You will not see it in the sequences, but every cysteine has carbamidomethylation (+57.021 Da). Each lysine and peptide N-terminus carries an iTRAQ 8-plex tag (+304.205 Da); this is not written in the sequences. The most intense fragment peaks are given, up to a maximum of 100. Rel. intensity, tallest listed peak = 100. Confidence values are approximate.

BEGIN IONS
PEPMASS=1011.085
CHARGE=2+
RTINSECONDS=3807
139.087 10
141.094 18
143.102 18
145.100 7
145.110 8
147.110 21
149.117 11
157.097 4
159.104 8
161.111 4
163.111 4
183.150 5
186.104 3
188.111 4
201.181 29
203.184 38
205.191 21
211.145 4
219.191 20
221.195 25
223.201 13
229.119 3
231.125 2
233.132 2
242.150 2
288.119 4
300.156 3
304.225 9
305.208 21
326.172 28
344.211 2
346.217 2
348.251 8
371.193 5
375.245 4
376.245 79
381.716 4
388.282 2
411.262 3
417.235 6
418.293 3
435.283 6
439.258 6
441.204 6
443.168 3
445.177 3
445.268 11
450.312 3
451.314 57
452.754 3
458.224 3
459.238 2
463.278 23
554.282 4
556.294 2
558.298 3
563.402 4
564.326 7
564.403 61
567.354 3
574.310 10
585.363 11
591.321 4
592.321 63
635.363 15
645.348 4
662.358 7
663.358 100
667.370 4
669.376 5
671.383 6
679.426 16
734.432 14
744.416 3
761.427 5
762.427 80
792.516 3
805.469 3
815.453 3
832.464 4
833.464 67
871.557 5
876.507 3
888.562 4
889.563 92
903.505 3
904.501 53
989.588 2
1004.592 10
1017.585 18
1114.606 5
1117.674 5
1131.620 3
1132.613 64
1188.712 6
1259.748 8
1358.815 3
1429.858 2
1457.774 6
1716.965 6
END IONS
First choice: ASEAVAALDPLDLK
Match confidence: very high, 99%
Next best: none
PTMs: only the fixed ones | Formula: C76[13C]14H153N21[15N]2O28 | Explained intensity: 69% | Cleavages seen: 13 of 13 | Measured neutral mass: 2020.155 Da | Residues the ladder does not order: none
Fragment assignments:
183.150,internal PL-CO
211.145,internal PL
229.119,internal LD
242.150,internal AVA
288.119,internal SEA
300.156,internal EAV
326.172,internal LDP
348.251,a1
371.193,internal EAVA
376.245,b1
435.283,a2
445.268,b2-H2O
451.314,y1
463.278,b2
564.326,a3
564.403,y2
574.310,b3-H2O
592.321,b3
635.363,a4
645.348,b4-H2O
663.358,b4
679.426,y3
734.432,a5
744.416,b5-H2O
762.427,b5
792.516,y4
805.469,a6
815.453,b6-H2O
833.464,b6
871.557,y5-H2O
876.507,a7
889.563,y5
904.501,b7
989.588,a8
1004.592,y6
1017.585,b8
1114.606,b9-H2O
1117.674,y7
1132.613,b9
1188.712,y8
1259.748,y9
1358.815,y10
1429.858,y11
1457.774,b12

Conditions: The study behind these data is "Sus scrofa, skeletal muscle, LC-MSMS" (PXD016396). The sample originates from Sus scrofa domesticus. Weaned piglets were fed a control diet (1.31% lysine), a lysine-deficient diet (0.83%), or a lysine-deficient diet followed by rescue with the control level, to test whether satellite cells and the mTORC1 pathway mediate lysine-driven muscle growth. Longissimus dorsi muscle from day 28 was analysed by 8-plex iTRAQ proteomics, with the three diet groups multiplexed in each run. Conditions of this sample: run type: fraction series; strain: Duroc x Landrace x Large White crossbred; material: longissimus dorsi skeletal muscle; multiplexed diets: control (1.31% lysine), lysine deficiency (0.83% lysine), lysine rescue, pooled reference; fraction: 12. For digestion, trypsin was used. How were the spectra acquired? On Orbitrap Fusion, using HCD.